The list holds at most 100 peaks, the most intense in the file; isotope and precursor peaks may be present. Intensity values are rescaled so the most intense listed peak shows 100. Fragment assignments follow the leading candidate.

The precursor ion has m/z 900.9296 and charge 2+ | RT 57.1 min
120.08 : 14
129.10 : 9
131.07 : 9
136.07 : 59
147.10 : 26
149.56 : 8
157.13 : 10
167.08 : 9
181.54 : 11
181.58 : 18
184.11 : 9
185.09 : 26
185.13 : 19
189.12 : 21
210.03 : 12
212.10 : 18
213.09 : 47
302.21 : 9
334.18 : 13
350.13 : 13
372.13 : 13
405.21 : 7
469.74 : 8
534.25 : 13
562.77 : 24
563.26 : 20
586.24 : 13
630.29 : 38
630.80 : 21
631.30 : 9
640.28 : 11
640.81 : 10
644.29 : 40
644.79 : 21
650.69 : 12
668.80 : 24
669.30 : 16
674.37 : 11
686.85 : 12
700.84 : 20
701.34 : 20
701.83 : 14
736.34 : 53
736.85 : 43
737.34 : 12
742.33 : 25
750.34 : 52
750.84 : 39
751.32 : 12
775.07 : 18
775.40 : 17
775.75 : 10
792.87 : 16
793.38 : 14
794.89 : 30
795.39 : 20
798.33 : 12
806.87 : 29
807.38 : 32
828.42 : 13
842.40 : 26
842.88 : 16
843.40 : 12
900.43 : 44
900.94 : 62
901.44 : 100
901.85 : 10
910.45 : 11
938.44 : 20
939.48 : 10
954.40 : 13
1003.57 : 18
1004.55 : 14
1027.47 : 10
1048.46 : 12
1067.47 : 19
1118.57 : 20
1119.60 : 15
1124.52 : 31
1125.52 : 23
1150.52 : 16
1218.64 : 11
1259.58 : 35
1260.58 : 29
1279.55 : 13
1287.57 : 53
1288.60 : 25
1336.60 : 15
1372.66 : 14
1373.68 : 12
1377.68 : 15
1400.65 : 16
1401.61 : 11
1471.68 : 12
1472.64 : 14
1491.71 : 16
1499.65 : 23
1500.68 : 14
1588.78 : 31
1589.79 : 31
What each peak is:
m/z 189.12: y2 +AV
m/z 302.21: y3 +L
m/z 1003.57: y9
m/z 1118.57: y10 +D
m/z 1377.68: y12 +C(cam)V
m/z 1491.71: y13 +N
m/z 1588.78: y14 +P
m/z 794.89: y14 2+
m/z 213.09: b2 +PD
m/z 954.40: b8
m/z 1150.52: b10 +PV
m/z 1279.55: b11 +E
m/z 640.28: b11 2+
m/z 1336.60: b12 +G
m/z 668.80: b12 2+
m/z 1499.65: b13 +Y
m/z 750.34: b13 2+
m/z 806.87: b14 2+ +L
m/z 842.40: b15 2+ +A
m/z 185.09: a2
m/z 334.18: int. GYL
m/z 350.13: int. EGY
m/z 372.13: int. PNC(cam)
m/z 405.21: int. GYLA
m/z 136.07: imm Y
m/z 669.30: b12 2+ 13C
m/z 750.84: b13 2+ 13C
m/z 795.39: y14 2+ 13C
m/z 1589.79: y14 13C
Top candidate: PDPNC(cam)VDRPVEGYLAV (near certain)
Elemental formula: C78H121N21O26S; Bond coverage: 12 of 15; Protein match: Lactotransferrin (LTF, P02788); Position in protein: 442-457; Protein's organism: Homo sapiens; Precursor neutral mass: 1799.845 Da; Residues the ladder does not order: P1-D2, C5-V6, P9-V10

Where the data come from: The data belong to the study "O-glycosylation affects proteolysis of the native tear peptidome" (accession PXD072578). Source species: Homo sapiens. Recorded for this sample: material: tear fluid; extract: endogenous peptides (10 kDa filtrate). The workflow contained no protease digestion step. Data were collected with HCD fragmentation on Orbitrap Eclipse.